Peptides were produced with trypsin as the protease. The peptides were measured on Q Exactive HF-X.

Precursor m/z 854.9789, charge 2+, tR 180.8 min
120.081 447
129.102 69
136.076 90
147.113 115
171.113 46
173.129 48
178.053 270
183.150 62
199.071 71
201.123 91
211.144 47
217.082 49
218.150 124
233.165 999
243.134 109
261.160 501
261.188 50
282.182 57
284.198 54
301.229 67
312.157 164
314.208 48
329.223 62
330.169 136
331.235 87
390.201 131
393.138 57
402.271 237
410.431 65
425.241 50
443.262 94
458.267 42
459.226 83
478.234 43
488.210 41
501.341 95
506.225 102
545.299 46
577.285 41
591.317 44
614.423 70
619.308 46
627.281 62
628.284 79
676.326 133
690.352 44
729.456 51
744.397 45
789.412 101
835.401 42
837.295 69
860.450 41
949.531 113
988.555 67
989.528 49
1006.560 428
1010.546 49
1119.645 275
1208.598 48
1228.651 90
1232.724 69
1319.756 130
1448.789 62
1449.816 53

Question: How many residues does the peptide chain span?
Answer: Residue count: 16.

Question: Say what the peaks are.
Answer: 120.081 = Imm-F, 129.102 = y1-H2O, 136.076 = Imm-Y, 147.113 = y1, 171.113 = int. LG, 199.071 = int. ES-H2O, 201.123 = y2-NH3, 217.082 = int. ES, 218.150 = y2, 233.165 = a2, 243.134 = int. IE, 261.160 = b2, 284.198 = int. LLG, 312.157 = int. IES-H2O, 314.208 = y3-NH3, 330.169 = int. IES, 331.235 = y3, 390.201 = b3, 393.138 = int. GGYD, 402.271 = y4, 459.226 = b4-H2O, 501.341 = y5, 614.423 = y6, 729.456 = y7, 949.531 = y9, 988.555 = y10-H2O, 989.528 = y10-NH3, 1006.560 = y10, 1119.645 = y11, 1232.724 = y12, 1319.756 = y13, 1448.789 = y14

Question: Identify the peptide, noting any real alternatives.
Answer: FIESLLGGYDIVALAK
Certainty: 99%

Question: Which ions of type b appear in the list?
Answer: b2 and b3.

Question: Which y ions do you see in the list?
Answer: y1, y2, y3, y4, y5, y6, y7, y9, y10, y11, y12, y13 and y14.

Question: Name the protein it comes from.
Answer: Uncharacterized protein (DPMN_034611, A0A9D4RJX1, Dreissena polymorpha), residues 23 to 38.